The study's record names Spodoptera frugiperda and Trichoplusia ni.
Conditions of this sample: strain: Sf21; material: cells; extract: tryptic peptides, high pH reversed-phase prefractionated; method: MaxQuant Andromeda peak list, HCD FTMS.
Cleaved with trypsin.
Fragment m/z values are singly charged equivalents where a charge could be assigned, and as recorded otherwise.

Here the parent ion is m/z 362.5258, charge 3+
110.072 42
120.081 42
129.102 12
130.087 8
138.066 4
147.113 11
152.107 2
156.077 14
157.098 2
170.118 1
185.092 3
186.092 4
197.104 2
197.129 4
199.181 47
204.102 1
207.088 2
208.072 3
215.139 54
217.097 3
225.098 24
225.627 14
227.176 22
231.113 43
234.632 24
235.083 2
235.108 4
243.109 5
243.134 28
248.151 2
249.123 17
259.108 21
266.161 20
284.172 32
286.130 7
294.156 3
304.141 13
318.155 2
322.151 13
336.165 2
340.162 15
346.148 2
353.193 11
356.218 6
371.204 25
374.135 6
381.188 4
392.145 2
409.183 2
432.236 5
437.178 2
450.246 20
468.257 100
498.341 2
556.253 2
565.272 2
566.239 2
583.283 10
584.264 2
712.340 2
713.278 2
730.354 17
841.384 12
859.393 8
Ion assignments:
  147.113 y1 +K
  284.172 y2 +H
  371.204 y3 +S
  468.257 y4 +P
  234.632 y4²⁺
  583.283 y5 +D
  730.354 y6 +F
  859.393 y7 +E
  227.176 b2 +IL
  356.218 b3 +E
  129.102 y1-H2O
  130.087 y1-NH3
  266.161 y2-H2O
  353.193 y3-H2O
  450.246 y4-H2O
  225.627 y4-H2O²⁺
  565.272 y5-H2O
  712.340 y6-H2O
  841.384 y7-H2O
  199.181 a2
  157.098 internal PS-CO
  185.092 internal PS
  197.104 internal SH-CO
  207.088 internal SH-H2O
  215.139 internal LE-CO
  225.098 internal SH
  243.134 internal LE
  304.141 internal PSH-H2O
  322.151 internal PSH
  374.135 internal EFD-H2O
  392.145 internal EFD
  437.178 internal DPSH
  110.072 Imm-H
  120.081 Imm-F
Possible identities:
#1 ILEFDPSHK (99%)
Calculated monoisotopic mass: 1084.5553 Da; Precursor error: +0.2 ppm; Protein match: LOW QUALITY PROTEIN: tetratricopeptide repeat protein 1-like (LOC118278564, A0A9R0DHP4); Residues: 216-224; Species: Spodoptera frugiperda; Neutral mass: 1084.556 Da; Order taken from the database: none